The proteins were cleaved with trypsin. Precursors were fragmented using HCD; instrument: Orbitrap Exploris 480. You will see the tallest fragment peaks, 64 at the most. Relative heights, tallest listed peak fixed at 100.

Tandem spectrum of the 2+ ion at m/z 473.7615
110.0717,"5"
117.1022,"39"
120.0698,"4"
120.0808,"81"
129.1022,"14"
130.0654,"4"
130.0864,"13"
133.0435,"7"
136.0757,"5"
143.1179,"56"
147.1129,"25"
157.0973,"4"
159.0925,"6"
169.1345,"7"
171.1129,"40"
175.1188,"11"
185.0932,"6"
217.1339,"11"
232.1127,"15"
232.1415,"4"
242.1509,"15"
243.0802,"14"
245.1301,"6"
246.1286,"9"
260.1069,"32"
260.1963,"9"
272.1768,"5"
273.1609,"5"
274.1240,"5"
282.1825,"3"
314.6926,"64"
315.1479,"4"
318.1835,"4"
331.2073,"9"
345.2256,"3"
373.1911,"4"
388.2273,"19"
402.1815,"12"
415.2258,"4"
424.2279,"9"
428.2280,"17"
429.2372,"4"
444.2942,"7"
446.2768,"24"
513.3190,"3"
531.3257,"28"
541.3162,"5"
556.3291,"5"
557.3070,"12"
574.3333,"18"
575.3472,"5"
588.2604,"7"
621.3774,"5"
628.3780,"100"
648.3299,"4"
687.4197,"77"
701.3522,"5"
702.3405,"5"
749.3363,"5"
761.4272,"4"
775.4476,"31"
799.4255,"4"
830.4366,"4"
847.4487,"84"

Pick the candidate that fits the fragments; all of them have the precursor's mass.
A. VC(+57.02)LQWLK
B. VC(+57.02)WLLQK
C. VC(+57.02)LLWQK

A, i.e. VC(+57.02)LQWLK. For the b and y ions, the match counts are 9 for A, 5 for B and 7 for C.

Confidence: firm
Identified fragments: 847.4487 is y6, 687.4197 is y5, 260.1069 is b2, 147.1129 is y1, 446.2768 is y3, 574.3333 is y4, 428.2280 is LQW internal, 232.1127 is a2, 129.1022 is y1-H2O, 130.0864 is y1-NH3, 402.1815 is C(+57.02)LQ internal, 557.3070 is y4-NH3, 260.1963 is y2, 424.2279 is y6(2+), 588.2604 is C(+57.02)LQW internal, 133.0435 is imm C(cam), 159.0925 is imm W, 541.3162 is LQWL internal, 373.1911 is b3